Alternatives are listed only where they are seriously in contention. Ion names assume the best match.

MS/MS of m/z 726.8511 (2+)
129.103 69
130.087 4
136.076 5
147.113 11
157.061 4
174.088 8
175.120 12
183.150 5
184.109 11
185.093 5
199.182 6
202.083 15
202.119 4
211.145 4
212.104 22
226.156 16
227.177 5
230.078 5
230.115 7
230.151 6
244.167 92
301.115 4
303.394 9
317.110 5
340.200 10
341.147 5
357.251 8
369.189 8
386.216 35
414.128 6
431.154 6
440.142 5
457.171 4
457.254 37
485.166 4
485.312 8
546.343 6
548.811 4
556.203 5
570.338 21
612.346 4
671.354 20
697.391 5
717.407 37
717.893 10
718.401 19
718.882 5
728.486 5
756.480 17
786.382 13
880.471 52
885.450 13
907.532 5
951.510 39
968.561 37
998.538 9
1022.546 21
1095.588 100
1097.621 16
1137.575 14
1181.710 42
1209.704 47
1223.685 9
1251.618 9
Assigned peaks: 136.076 is imm Y, 174.088 is a2, 175.120 is y1, 202.083 is b2, 301.115 is internal NDA, 317.110 is internal SND, 369.189 is y3-NH3, 386.216 is y3, 414.128 is b4-NH3, 431.154 is b4, 457.254 is y4, 485.166 is b5-NH3, 556.203 is b6-NH3, 570.338 is y5, 717.407 is y6, 880.471 is y7, 951.510 is y8, 1022.546 is y9, 1137.575 is y10, 1251.618 is y11
Interpretation: NSNDAAYFLAPNR, almost certain
Molecular formula: C63H93N19O21 | Calculated monoisotopic mass: 1451.6793 Da | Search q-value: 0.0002 | Organism: Drosophila melanogaster | Neutral mass: 1451.688 Da | Order not fixed by the main ion series: N1-S2, P11-N12
Apparently also in the isolation window: ILYRPIPDQLPK (2+, m/z 726.94): 147.113 is y1, 227.177 is b2, 244.167 is y2, 357.251 is y3, 485.312 is y4, 546.343 is b4, 697.391 is y6, 756.480 is b6, 907.532 is y8, 968.561 is b8, 1209.704 is b10

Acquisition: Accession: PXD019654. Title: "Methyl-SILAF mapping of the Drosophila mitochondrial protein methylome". The sample under study is from Drosophila melanogaster. Digestion protease: trypsin. Tandem mass spectra were obtained by HCD.